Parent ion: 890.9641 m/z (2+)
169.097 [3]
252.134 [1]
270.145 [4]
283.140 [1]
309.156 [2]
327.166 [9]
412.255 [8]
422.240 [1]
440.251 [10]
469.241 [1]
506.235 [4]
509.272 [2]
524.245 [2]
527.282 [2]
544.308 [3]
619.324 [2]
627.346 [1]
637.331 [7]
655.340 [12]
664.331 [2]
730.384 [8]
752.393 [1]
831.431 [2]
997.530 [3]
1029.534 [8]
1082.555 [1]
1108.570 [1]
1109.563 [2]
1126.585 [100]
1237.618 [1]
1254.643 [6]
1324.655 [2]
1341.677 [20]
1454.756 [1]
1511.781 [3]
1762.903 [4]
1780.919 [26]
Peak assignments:
730.384	y(7)
831.431	y(8) +T
1029.534	y(10) +PT
1126.585	y(11) +P
1254.643	y(12) +Q
1341.677	y(13) +S
1454.756	y(14) +I
1511.781	y(15) +G
169.097	b(2) +PA
270.145	b(3) +T
327.166	b(4) +G
440.251	b(5) +I
527.282	b(6) +S
655.340	b(7) +Q
752.393	b(8) +P
1108.570	y(11)-H2O
1109.563	y(11)-NH3
1237.618	y(12)-NH3
1324.655	y(13)-NH3
252.134	b(3)-H2O
309.156	b(4)-H2O
422.240	b(5)-H2O
509.272	b(6)-H2O
637.331	b(7)-H2O
412.255	a(5)
627.346	a(7)
1780.919	prec
Proposed sequence: PATGISQPPTTPTGQATR - 0.99
Mods: none | Chemical formula: C75H125N23O27 | Precursor error: +1.2 ppm | Intensity explained: 91% | From protein: La-related protein 1 (Larp1, Q6ZQ58) | Protein positions: 1038-1055 | Organism: Mus musculus | Neutral mass: 1779.914 Da

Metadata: Sample species: Mus musculus. The protease here was trypsin. The mass spectrometer used for acquisition was Q Exactive HF. Peaks come from MaxQuant's processed lists, in which most multiply charged fragments are given as 1+.